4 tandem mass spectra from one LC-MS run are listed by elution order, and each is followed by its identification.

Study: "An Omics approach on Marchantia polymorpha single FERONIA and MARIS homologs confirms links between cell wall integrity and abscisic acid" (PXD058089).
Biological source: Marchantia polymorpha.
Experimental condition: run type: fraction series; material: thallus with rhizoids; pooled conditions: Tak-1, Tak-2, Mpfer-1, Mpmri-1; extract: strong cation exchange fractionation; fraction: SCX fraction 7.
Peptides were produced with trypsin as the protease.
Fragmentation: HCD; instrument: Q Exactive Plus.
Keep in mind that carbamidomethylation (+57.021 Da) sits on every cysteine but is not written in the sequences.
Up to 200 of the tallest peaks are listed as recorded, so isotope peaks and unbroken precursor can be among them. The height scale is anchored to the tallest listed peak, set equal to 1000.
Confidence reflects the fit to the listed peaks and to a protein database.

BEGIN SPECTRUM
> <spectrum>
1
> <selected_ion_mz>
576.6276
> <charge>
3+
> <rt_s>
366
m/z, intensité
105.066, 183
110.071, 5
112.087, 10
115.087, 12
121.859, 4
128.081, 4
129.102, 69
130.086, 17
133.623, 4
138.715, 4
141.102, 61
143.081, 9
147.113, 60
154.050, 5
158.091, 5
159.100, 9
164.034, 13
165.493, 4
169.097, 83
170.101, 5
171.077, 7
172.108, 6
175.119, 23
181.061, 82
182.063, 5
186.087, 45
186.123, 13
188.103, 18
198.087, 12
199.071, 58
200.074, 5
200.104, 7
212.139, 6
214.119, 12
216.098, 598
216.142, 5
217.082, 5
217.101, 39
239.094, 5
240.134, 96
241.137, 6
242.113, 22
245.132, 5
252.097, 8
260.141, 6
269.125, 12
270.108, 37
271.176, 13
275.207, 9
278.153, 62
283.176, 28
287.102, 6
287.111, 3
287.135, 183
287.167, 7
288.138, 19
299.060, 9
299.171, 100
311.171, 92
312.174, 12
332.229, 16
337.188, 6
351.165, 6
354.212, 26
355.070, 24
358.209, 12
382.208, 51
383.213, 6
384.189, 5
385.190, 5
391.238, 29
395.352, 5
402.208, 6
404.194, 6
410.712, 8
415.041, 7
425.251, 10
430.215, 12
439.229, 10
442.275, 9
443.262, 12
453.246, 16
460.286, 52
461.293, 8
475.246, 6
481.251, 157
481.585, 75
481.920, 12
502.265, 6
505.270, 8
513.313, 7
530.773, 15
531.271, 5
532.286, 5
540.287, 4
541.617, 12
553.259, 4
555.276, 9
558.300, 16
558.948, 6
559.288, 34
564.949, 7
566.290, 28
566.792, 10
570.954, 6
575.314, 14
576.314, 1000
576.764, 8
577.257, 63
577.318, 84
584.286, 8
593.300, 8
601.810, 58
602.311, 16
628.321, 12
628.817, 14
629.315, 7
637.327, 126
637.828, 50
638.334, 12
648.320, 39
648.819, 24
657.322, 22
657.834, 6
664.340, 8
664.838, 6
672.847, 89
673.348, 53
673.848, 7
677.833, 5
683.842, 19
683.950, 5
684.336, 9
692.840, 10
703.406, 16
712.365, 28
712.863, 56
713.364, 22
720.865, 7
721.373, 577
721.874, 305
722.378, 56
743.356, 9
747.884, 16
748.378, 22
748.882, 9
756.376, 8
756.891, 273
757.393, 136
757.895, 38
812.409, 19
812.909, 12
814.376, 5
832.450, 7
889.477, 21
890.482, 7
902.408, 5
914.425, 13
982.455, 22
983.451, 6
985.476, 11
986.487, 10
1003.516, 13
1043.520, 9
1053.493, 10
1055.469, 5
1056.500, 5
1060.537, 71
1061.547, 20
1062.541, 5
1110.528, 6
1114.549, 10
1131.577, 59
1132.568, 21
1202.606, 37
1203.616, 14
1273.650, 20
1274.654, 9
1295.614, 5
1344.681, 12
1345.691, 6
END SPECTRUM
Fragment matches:
216.10,b2
721.37,y15(2+)
721.87,y15(2+) isotope
756.89,y16(2+)
287.14,b3
481.25,y15(3+)
757.39,y16(2+) isotope
637.33,y13(2+)
240.13,internal APA
311.17,internal APAA
672.85,y14(2+)
169.10,internal AP
481.59,y15(3+) isotope
1060.54,y10
129.10,y1-H2O
141.10,internal AP-CO
147.11,y1
1131.58,y11
199.07,b2-NH3
601.81,y12(2+)
712.86,y15-NH3(2+)
722.38,y15(2+) 2nd isotope
673.35,y14(2+) isotope
460.29,y4
382.21,internal PAAAA
637.83,y13(2+) isotope
186.09,internal QG
217.10,b2 isotope
757.90,y16(2+) 2nd isotope
1202.61,y12
270.11,b3-NH3
566.29,y11(2+)
712.37,y15-H2O(2+)
748.38,y16-NH3(2+)
713.36,y15-NH3(2+) isotope
889.48,y8
1061.55,y10 isotope
1273.65,y13
288.14,b3 isotope
812.41,y17-NH3(2+)
188.10,a2
130.09,y1-NH3
602.31,y12(2+) isotope
703.41,y6
747.88,y16-H2O(2+)
332.23,y3
530.77,y10(2+)
1203.62,y12 isotope
628.82,y13-NH3(2+)
1003.52,y9
186.12,internal GK
1344.68,y14
481.92,y15(3+) 2nd isotope
198.09,b2-H2O
628.32,y13-H2O(2+)
312.17,internal APAA isotope
638.33,y13(2+) 2nd isotope
214.12,internal AAA
269.13,b3-H2O
443.26,y4-NH3
812.91,y17-NH3(2+) isotope
115.09,internal AA-CO
1114.55,y11-NH3
566.79,y11(2+) isotope
439.23,internal PAAAAG
1043.52,y10-NH3
143.08,internal AA
748.88,y16-NH3(2+) isotope
1274.65,y13 isotope
442.28,y4-H2O
275.21,y2
664.34,y14-NH3(2+)
593.30,y12-NH3(2+)
461.29,y4 isotope
832.45,y7
673.85,y14(2+) 2nd isotope
890.48,y8 isotope
629.32,y13-NH3(2+) isotope
200.10,internal QA
502.27,y9(2+)
241.14,internal APA isotope
383.21,internal PAAAA isotope
1345.69,y14 isotope
172.11,internal QA-CO
570.95,precursor-NH3(3+)
664.84,y14-NH3(2+) isotope
200.07,b2-NH3 isotope
158.09,internal QG-CO
384.19,b4
531.27,y10(2+) isotope
170.10,internal AP isotope
Suggested sequence: SQAPAAAAGNGEKDQGKK
Confidence: 99%

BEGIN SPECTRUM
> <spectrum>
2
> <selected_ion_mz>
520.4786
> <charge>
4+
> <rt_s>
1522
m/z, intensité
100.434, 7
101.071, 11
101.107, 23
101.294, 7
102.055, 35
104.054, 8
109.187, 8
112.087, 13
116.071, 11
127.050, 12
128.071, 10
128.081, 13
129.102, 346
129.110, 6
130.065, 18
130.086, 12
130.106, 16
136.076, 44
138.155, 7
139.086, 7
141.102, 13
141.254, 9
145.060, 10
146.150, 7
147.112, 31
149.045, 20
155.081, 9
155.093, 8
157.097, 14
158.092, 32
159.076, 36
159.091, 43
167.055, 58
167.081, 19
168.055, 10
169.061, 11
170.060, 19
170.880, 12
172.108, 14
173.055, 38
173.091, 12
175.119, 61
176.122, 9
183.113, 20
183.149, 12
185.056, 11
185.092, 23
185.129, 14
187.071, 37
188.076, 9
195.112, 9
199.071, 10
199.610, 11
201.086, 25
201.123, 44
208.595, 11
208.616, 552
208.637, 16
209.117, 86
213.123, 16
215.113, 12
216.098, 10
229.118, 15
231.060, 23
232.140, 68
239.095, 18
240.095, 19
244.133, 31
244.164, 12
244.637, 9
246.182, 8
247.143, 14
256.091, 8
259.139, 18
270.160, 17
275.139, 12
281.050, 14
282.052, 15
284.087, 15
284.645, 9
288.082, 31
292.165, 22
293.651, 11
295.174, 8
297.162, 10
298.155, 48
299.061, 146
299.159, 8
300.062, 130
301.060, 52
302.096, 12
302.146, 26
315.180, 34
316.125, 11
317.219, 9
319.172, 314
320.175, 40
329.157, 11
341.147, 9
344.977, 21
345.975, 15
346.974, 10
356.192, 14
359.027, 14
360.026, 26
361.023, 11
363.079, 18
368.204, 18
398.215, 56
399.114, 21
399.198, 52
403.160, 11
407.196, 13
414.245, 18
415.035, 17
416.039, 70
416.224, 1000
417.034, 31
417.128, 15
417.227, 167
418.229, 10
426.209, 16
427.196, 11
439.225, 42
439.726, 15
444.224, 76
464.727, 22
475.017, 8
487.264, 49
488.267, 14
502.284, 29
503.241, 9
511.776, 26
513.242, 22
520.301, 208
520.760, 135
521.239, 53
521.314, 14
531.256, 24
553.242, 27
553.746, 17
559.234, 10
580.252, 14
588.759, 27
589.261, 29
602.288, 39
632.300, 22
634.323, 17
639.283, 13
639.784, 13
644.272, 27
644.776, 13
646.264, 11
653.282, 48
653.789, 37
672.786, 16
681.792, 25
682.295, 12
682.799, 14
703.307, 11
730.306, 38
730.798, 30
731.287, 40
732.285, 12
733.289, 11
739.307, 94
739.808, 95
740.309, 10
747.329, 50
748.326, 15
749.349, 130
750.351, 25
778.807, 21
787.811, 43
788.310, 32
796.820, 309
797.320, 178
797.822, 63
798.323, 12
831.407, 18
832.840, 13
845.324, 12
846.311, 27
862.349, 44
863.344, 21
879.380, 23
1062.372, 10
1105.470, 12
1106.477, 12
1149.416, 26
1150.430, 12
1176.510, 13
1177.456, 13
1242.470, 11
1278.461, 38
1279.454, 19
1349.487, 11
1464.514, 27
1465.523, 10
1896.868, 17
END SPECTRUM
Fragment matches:
416.22,y4
208.62,y4(2+)
319.17,y3
796.82,b14(2+)
797.32,b14(2+) isotope
417.23,y4 isotope
739.81,b13(2+) isotope
739.31,b13(2+)
209.12,y4(2+) isotope
444.22,b3
232.14,y2
797.82,b14(2+) 2nd isotope
175.12,y1
398.22,y4-H2O
399.20,y4-NH3
747.33,b6
487.26,y5
298.16,b2-NH3
653.28,b11(2+)
862.35,b7
787.81,b14-H2O(2+)
159.09,immonium W
320.18,y3 isotope
602.29,y6
730.31,b6-NH3
173.06,internal GD
187.07,internal DA
653.79,b11(2+) isotope
159.08,internal DA-CO
102.06,immonium E
315.18,b2
158.09,b2(2+)
788.31,b14-H2O(2+) isotope
244.13,y5(2+)
288.08,internal GDD
730.80,b13-NH3(2+)
589.26,b10(2+) isotope
644.27,b11-H2O(2+)
588.76,b10(2+)
553.24,b9(2+)
302.15,y3-NH3
201.09,internal AE
681.79,b12(2+)
531.26,b4
185.09,internal PS
231.06,internal DD
101.11,a1
632.30,b5
513.24,b4-H2O
167.08,internal PS-H2O
553.75,b9(2+) isotope
672.79,b12-H2O(2+)
426.21,b3-H2O
748.33,b6 isotope
417.13,internal EGDD
284.09,internal EGD-H2O
682.80,b12(2+) 2nd isotope
157.10,internal PS-CO
488.27,y5 isotope
580.25,b10-NH3(2+)
644.78,b11-H2O(2+) isotope
1176.51,b10
112.09,immonium R-NH3
682.30,b12(2+) isotope
127.05,internal SG-H2O
173.09,internal AE-CO
845.32,b7-NH3
302.10,internal EGD
215.11,y2-NH3
798.32,b14(2+) 3rd isotope
1106.48,b9 isotope
1105.47,b9
199.61,y4-H2O(2+)
427.20,b3-NH3
403.16,internal WES
145.06,internal SG
418.23,y4 2nd isotope
740.31,b13(2+) 2nd isotope
188.08,internal DA isotope
244.64,y5(2+) isotope
176.12,y1 isotope
299.16,b2-NH3 isotope
Suggested sequence: KWESTDDKDAEGDDAPSGR
Confidence: 99%

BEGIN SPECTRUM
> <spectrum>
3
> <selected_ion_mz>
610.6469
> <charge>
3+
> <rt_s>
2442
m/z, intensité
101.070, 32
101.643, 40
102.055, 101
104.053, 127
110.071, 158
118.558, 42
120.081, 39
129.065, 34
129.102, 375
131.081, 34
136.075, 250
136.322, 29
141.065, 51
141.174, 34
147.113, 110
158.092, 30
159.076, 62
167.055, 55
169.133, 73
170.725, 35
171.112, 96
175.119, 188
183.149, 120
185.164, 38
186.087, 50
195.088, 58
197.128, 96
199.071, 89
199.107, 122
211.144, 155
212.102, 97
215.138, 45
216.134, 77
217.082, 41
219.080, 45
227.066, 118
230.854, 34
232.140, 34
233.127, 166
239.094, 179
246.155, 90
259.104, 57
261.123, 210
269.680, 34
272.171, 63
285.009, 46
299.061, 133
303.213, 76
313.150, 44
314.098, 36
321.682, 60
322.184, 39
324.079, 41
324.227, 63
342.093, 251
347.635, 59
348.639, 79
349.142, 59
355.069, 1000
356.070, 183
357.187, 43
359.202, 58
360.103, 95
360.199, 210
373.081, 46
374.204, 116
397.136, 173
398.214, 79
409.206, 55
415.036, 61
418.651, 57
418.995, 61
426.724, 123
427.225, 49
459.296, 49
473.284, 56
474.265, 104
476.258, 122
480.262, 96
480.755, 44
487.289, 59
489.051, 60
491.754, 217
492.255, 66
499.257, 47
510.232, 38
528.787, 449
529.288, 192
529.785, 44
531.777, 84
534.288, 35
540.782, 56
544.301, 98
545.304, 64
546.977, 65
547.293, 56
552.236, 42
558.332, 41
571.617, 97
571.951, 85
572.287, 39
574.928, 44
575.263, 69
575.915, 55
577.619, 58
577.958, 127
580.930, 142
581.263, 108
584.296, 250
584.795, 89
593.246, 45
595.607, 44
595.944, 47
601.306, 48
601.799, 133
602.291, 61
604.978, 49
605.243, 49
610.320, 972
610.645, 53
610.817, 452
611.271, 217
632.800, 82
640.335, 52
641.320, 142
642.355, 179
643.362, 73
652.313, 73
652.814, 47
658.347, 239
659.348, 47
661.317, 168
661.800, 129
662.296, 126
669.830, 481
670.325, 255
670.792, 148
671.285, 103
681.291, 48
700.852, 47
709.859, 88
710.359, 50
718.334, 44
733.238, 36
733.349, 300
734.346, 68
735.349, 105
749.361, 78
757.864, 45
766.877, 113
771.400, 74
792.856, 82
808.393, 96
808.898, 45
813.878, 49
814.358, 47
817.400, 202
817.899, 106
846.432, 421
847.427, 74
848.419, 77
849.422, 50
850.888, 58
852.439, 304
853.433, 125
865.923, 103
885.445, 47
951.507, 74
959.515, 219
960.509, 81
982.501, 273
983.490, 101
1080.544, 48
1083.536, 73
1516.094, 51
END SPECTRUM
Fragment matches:
982.50,y9
491.75,y9(2+)
817.40,y15(2+)
175.12,y1
661.32,y12(2+)
110.07,immonium H
601.80,y11-H2O(2+)
766.88,y14(2+)
817.90,y15(2+) isotope
865.92,y16(2+)
197.13,b2
808.39,y15-H2O(2+)
709.86,y13(2+)
848.42,b8
771.40,y7
1083.54,y10
169.13,a2
652.31,y12-H2O(2+)
492.26,y9(2+) isotope
272.17,y2
602.29,y11-NH3(2+)
359.20,y3
577.62,y16(3+)
610.65,precursor(3+)
710.36,y13(2+) isotope
849.42,b8 isotope
604.98,precursor-NH3(3+)
652.81,y12-H2O(2+) isotope
885.45,y8
700.85,b13(2+)
757.86,y14-H2O(2+)
808.90,y15-H2O(2+) isotope
158.09,y1-NH3
Suggested sequence: VPTNPTHTPNLNNASPR
Confidence: 99%

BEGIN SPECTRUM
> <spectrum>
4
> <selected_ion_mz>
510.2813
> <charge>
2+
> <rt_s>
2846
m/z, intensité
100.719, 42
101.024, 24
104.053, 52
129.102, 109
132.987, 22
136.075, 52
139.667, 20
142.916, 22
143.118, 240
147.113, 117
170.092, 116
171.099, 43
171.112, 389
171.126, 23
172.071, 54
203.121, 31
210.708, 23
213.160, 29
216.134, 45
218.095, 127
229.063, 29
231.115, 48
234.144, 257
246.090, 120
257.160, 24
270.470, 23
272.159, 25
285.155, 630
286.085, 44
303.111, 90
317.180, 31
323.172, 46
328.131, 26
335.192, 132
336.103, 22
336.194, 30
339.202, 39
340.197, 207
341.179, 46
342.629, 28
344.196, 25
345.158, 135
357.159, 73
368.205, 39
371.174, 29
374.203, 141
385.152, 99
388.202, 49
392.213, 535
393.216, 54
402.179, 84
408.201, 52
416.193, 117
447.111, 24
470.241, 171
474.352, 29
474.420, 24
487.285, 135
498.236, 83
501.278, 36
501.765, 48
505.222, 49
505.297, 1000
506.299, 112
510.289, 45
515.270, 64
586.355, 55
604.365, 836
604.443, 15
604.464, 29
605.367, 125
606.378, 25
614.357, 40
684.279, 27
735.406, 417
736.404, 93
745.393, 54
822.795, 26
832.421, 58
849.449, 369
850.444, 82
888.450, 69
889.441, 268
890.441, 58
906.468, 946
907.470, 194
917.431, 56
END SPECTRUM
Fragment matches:
505.30,y5
906.47,y9
604.37,y6
285.16,b3
392.21,y4
735.41,y7
171.11,b2
849.45,y8
889.44,y9-NH3
234.14,y2
143.12,a2
907.47,y9 isotope
374.20,y4-H2O
345.16,internal NMV
487.29,y5-H2O
335.19,y3
218.10,internal NM-CO
605.37,y6 isotope
246.09,internal NM
416.19,b4
147.11,y1
506.30,y5 isotope
129.10,y1-H2O
736.40,y7 isotope
303.11,internal GNM
402.18,internal GNMV
498.24,b5-NH3
888.45,y9-H2O
890.44,y9-NH3 isotope
832.42,y8-NH3
586.36,y6-H2O
393.22,y4 isotope
172.07,internal GN
104.05,immonium M
388.20,a4
231.12,internal MV
501.77,precursor-NH3(2+)
216.13,y2-H2O
368.21,y7(2+)
501.28,precursor-H2O(2+)
203.12,internal MV-CO
317.18,y3-H2O
336.19,y3 isotope
213.16,internal VL
272.16,internal LGT
257.16,a3
Suggested sequence: LGNMVLGTSK
Confidence: 99%